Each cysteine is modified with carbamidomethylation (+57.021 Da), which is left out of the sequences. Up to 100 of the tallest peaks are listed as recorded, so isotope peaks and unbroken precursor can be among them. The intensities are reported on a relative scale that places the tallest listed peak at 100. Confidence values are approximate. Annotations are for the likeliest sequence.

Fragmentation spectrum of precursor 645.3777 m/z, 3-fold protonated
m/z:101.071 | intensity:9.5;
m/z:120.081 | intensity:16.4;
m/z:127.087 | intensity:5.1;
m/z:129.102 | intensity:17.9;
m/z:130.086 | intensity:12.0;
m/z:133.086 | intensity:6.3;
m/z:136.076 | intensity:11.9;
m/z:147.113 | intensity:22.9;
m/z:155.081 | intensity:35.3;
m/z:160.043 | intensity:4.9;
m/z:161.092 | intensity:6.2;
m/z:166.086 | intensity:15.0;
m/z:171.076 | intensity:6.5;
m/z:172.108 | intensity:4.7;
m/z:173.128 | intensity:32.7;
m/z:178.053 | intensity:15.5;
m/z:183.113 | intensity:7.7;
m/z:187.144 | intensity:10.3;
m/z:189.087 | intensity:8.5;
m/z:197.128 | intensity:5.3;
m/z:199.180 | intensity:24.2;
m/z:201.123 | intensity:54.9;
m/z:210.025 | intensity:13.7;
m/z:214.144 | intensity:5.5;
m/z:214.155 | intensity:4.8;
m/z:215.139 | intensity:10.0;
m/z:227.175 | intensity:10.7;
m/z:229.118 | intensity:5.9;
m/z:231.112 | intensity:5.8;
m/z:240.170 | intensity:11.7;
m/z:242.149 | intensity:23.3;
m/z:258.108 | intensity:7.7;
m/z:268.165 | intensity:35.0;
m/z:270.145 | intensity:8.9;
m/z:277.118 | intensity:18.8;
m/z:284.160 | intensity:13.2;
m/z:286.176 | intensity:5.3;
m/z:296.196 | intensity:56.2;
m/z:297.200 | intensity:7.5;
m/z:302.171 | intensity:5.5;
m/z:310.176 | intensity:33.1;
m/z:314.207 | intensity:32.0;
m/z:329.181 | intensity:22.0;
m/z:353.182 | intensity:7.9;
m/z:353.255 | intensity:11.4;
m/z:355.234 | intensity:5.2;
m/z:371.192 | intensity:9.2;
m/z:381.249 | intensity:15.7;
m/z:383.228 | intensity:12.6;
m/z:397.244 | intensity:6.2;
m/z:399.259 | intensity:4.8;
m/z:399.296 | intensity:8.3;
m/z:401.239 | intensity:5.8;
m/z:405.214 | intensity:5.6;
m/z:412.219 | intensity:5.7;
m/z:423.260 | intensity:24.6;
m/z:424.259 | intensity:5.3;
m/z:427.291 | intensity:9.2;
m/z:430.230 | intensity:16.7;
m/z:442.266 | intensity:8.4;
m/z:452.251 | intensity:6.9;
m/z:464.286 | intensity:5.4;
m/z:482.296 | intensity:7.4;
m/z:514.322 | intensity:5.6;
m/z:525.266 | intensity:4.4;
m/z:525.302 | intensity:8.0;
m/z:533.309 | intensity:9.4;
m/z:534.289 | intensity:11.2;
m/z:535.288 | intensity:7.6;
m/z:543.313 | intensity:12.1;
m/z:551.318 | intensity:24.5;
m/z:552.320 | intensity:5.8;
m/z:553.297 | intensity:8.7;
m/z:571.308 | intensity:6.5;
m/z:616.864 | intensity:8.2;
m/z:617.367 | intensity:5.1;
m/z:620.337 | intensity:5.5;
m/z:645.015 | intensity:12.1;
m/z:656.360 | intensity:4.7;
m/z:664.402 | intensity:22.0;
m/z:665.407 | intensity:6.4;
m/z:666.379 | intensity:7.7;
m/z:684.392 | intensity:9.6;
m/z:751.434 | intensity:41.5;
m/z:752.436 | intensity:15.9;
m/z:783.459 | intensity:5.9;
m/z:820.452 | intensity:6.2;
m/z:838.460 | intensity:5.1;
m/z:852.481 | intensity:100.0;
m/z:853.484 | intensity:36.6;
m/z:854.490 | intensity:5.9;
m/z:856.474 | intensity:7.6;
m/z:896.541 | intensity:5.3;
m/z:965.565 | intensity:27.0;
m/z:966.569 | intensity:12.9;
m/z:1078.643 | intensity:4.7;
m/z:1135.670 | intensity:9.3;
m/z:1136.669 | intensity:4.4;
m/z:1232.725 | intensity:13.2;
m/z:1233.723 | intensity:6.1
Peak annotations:
y1 +K	147.11
y2 +Y	310.18
y3 +L	423.26
y4 +Q	551.32
y5 +I	664.40
y6 +S	751.43
y7 +T	852.48
y8 +I	965.57
y9 +L	1078.64
y10 +G	1135.67
y11 +P	1232.73
y11++	616.86
b2 +LS	201.12
b3 +I	314.21
b4 +I	427.29
b5 +S	514.32
b9	856.47
y1-H2O	129.10
y1-NH3	130.09
y4-H2O	533.31
y4-NH3	534.29
b2-H2O	183.11
b3-H2O	296.20
b7-H2O	684.39
b9-H2O	838.46
a2	173.13
a4	399.30
internal-PG-CO	127.09
internal-PG	155.08
internal-ST-CO	161.09
internal-ST-H2O	171.08
internal-IT-CO	187.14
internal-ST	189.09
internal-IT-H2O	197.13
internal-II-CO	199.18
internal-IQ-CO	214.16
internal-IT	215.14
internal-II	227.18
internal-IQ	242.15
internal-PGL	268.17
internal-ITS-H2O	284.16
internal-ITS	302.17
internal-SIQ	329.18
internal-IQL	355.23
internal-PGLI	381.25
internal-SIIS	401.24
internal-QLY	405.21
internal-TSIQ	430.23
internal-SIQL	442.27
internal-PGLIT	482.30
immonium Q	101.07
immonium Y	136.08
b3-H2O iso1	297.20
y3 iso1	424.26
y4-NH3 iso1	535.29
y4 iso1	552.32
y11++ iso1	617.37
y5 iso1	665.41
y6 iso1	752.44
y7 iso1	853.48
y7 iso2	854.49
y8 iso1	966.57
y10 iso1	1136.67
y11 iso1	1233.72
Rank 1: LSIISSTPGLITSIQLYK (99%)
Modifications: none; Molecular formula: C89H152N20O27; Calculated mass: 1933.1136 Da; Precursor mass error: -1.2 ppm; Intensity explained: 77%; Backbone bonds with an ion: 15 of 17; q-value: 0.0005

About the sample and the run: The sample material stems from Macrostomum lignano. Experimental condition: strain: DV1; material: adhesive footprints. For digestion, trypsin was used. For these measurements the instrument was Q Exactive and fragmentation was done by HCD.